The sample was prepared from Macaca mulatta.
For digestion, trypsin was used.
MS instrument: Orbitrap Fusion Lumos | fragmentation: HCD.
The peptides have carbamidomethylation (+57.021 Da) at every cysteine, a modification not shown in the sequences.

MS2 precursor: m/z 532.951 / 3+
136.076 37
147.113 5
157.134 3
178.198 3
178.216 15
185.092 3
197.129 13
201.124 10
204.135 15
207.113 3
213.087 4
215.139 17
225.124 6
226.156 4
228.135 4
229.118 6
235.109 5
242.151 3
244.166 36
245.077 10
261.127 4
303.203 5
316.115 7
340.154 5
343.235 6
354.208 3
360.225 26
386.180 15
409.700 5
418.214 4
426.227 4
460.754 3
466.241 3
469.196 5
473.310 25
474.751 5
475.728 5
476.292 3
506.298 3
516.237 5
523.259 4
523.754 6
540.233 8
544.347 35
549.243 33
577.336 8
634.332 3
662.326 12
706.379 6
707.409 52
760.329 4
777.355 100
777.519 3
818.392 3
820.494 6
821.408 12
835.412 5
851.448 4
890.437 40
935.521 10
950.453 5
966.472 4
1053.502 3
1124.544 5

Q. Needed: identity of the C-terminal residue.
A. Lysine [K].

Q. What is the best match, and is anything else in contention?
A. RNDYLDIYAIGVGK 99%

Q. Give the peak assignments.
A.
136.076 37 imm. Y
147.113 5 y(1)+
157.134 3 n/a
178.198 3 n/a
178.216 15 n/a
185.092 3 n/a
197.129 13 n/a
201.124 10 internal LD-CO
204.135 15 y(2)+
207.113 3 internal YA-CO
213.087 4 n/a
215.139 17 n/a
225.124 6 n/a
226.156 4 n/a
228.135 4 n/a
229.118 6 internal LD
235.109 5 internal YA
242.151 3 internal AIG
244.166 36 n/a
245.077 10 n/a
261.127 4 n/a
303.203 5 y(3)+
316.115 7 n/a
340.154 5 n/a
343.235 6 n/a
354.208 3 y(7)++
360.225 26 y(4)+
386.180 15 b(3)+
409.700 5 n/a
418.214 4 n/a
426.227 4 n/a
460.754 3 n/a
466.241 3 n/a
469.196 5 n/a
473.310 25 y(5)+
474.751 5 n/a
475.728 5 n/a
476.292 3 n/a
506.298 3 n/a
516.237 5 n/a
523.259 4 n/a
523.754 6 n/a
540.233 8 n/a
544.347 35 y(6)+
549.243 33 b(4)+
577.336 8 n/a
634.332 3 a(5)+
662.326 12 b(5)+
706.379 6 n/a
707.409 52 y(7)+
760.329 4 b(6)-NH3+
777.355 100 b(6)+
777.519 3 n/a
818.392 3 n/a
820.494 6 y(8)+
821.408 12 n/a
835.412 5 n/a
851.448 4 n/a
890.437 40 b(7)+
935.521 10 y(9)+
950.453 5 n/a
966.472 4 n/a
1053.502 3 b(8)+
1124.544 5 b(9)+

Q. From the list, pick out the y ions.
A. y1, y2, y3, y4, y5, y6, y7, y8 and y9.

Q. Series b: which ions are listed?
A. b3, b4, b5, b6, b7, b8 and b9.